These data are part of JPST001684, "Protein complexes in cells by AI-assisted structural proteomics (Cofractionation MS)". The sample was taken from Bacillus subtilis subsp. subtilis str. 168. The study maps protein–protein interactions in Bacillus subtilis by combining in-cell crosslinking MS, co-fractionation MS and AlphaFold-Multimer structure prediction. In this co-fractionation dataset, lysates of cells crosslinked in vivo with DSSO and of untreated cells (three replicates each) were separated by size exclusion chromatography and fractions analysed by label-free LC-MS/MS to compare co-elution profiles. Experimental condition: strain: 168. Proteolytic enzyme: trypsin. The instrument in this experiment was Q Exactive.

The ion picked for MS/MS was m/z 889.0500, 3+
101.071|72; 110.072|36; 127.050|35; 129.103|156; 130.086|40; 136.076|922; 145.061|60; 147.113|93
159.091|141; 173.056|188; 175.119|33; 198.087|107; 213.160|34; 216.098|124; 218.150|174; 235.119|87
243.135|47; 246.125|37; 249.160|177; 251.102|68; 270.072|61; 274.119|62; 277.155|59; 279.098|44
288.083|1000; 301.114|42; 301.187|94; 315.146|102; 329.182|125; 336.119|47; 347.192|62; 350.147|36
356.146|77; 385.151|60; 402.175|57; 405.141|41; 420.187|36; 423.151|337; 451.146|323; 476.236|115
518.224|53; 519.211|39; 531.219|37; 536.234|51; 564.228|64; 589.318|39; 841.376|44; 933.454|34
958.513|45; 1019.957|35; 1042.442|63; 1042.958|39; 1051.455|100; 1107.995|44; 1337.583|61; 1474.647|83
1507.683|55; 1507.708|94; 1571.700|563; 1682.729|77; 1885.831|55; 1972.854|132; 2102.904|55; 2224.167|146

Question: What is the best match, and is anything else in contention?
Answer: DGDYIESWQPHDM(ox)TEQQIEEAK
Certainty: confident

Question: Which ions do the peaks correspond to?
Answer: {"147.113": "y1+", "218.150": "y2+", "347.192": "y3+", "476.236": "y4+", "589.318": "y5+", "1337.583": "y11+", "1474.647": "y12+", "1571.700": "y13+", "1885.831": "y15+", "1972.854": "y16+", "1051.455": "y17++", "1107.995": "y18++", "173.056": "b2+", "288.083": "b3+", "451.146": "b4+", "564.228": "b5+", "129.103": "y1-H2O+", "130.086": "y1-NH3+", "329.182": "y3-H2O+", "1507.708": "y13-CH4SO+", "1682.729": "y14-NH3+", "841.376": "y14-H2O++", "1042.442": "y17-H2O++", "1042.958": "y17-NH3++", "270.072": "b3-H2O+", "145.061": "a2+", "423.151": "a4+", "536.234": "a5+", "235.119": "int(PH)", "243.135": "int(IE)", "246.125": "int(SW-CO)", "249.160": "int(YI-CO)", "251.102": "int(DY-CO)", "274.119": "int(SW)", "277.155": "int(YI)", "279.098": "int(DY)", "315.146": "int(WQ)", "336.119": "int(GDY)", "350.147": "int(PHD)", "402.175": "int(SWQ)", "531.219": "int(ESWQ)", "101.071": "imm. Q", "110.072": "imm. H", "136.076": "imm. Y", "159.091": "imm. W"}

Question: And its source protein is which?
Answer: Formate-dependent phosphoribosylglycinamide formyltransferase (purT, P39771), residues 219 to 240.

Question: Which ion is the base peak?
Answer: m/z 288.083, ion b3+, the first 3 residues (DGD), charge 1+.

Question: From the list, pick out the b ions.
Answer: b2, b3, b4 and b5.

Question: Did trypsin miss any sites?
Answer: Missed sites: 0.